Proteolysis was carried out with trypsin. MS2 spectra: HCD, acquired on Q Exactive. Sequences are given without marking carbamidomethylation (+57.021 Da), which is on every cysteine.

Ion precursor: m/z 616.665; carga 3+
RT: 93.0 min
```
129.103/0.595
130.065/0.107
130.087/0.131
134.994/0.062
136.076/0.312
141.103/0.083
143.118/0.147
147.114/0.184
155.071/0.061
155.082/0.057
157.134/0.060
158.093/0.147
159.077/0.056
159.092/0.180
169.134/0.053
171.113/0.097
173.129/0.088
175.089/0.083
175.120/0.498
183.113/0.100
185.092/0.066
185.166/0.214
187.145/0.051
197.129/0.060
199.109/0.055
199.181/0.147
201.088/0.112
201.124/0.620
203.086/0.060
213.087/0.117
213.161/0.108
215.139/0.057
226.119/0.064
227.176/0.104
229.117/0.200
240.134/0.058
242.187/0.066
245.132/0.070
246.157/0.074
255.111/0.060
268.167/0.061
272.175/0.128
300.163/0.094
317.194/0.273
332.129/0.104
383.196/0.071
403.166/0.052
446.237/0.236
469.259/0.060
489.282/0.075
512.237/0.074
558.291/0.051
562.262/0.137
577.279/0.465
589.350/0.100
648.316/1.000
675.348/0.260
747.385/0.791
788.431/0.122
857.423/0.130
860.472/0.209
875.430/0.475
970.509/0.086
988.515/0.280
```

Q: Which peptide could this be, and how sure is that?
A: EAIKGFGGDIIVAMEAAR - 99%

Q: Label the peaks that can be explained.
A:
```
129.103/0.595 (unknown)
130.065/0.107 (unknown)
130.087/0.131 (unknown)
134.994/0.062 (unknown)
136.076/0.312 (unknown)
141.103/0.083 (unknown)
143.118/0.147 (int VA-CO)
147.114/0.184 (unknown)
155.071/0.061 (unknown)
155.082/0.057 (unknown)
157.134/0.060 (unknown)
158.093/0.147 (y1-NH3)
159.077/0.056 (unknown)
159.092/0.180 (unknown)
169.134/0.053 (unknown)
171.113/0.097 (int VA)
173.129/0.088 (unknown)
175.089/0.083 (int AM-CO)
175.120/0.498 (y1)
183.113/0.100 (unknown)
185.092/0.066 (unknown)
185.166/0.214 (int IV-CO)
187.145/0.051 (unknown)
197.129/0.060 (unknown)
199.109/0.055 (unknown)
199.181/0.147 (int II-CO)
201.088/0.112 (b2)
201.124/0.620 (int DI-CO)
203.086/0.060 (int AM)
213.087/0.117 (unknown)
213.161/0.108 (int IV)
215.139/0.057 (unknown)
226.119/0.064 (unknown)
227.176/0.104 (int II)
229.117/0.200 (int DI)
240.134/0.058 (unknown)
242.187/0.066 (int IK)
245.132/0.070 (unknown)
246.157/0.074 (y2)
255.111/0.060 (unknown)
268.167/0.061 (unknown)
272.175/0.128 (unknown)
300.163/0.094 (unknown)
317.194/0.273 (y3)
332.129/0.104 (int AME)
383.196/0.071 (unknown)
403.166/0.052 (int AMEA)
446.237/0.236 (y4)
469.259/0.060 (unknown)
489.282/0.075 (unknown)
512.237/0.074 (unknown)
558.291/0.051 (unknown)
562.262/0.137 (unknown)
577.279/0.465 (y5)
589.350/0.100 (unknown)
648.316/1.000 (y6)
675.348/0.260 (y13²⁺)
747.385/0.791 (y7)
788.431/0.122 (unknown)
857.423/0.130 (b9-H2O)
860.472/0.209 (y8)
875.430/0.475 (b9)
970.509/0.086 (b10-H2O)
988.515/0.280 (b10)
```

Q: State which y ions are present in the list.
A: y1, y2, y3, y4, y5, y6, y7, y8 and y13.